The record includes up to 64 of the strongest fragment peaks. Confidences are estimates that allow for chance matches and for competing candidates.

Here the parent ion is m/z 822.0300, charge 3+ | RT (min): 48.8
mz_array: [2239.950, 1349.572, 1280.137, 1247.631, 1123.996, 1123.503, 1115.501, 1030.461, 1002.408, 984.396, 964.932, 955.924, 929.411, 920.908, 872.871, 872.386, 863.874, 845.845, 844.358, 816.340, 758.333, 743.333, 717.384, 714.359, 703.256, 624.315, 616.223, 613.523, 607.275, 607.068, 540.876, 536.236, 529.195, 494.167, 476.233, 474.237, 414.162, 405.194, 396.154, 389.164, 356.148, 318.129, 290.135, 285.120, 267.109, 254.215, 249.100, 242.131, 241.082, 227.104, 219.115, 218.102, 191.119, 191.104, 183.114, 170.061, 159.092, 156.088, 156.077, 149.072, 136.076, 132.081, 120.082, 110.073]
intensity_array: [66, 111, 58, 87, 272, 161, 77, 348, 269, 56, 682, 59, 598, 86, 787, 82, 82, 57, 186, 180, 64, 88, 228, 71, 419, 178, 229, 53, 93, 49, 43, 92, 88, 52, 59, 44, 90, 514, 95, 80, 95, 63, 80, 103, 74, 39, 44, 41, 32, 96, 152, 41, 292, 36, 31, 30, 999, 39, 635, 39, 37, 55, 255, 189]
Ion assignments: {"y1 +H": 156.077, "y2 +E": 285.120, "y3 +E": 414.162, "y4 +D": 529.195, "y5 +S": 616.223, "y6 +S": 703.256, "y7 +L": 816.340, "y9 +EG": 1002.408, "y10 +I": 1115.501, "y13++ +RDE": 758.333, "y15++ +GD": 844.358, "y16++ +G": 872.871, "y17++ +I": 929.411, "y18++ +A": 964.932, "y19++ +M": 1030.461, "y20++ +W": 1123.503, "b2 +AF": 219.115, "b3 +W": 405.194, "b4 +M": 536.236, "b5 +A": 607.275, "y2-H2O": 267.109, "y3-H2O": 396.154, "y9-H2O": 984.396, "y16-H2O++": 863.874, "y17-NH3++": 920.908, "y18-H2O++": 955.924, "a2": 191.119, "int WM-CO": 290.135, "int WM": 318.129, "int WMA": 389.164, "imm(H)": 110.073, "imm(F)": 120.082, "imm(W)": 159.092, "y20++ isotope": 1123.996}
Proposed peptide: AFWMAIGGDRDEIEGLSSDEEH
Probability correct: 99%
Could also be: n/a
Modified residues: none
Calculated monoisotopic mass: 2463.0649 Da
Explained intensity: 81%
Source protein: Alpha- and gamma-adaptin-binding protein p34 (AAGAB, Q6PD74)
Position in protein: 294-315
Measured neutral mass: 2463.068 Da

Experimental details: Sample: Homo sapiens. These are HCD spectra.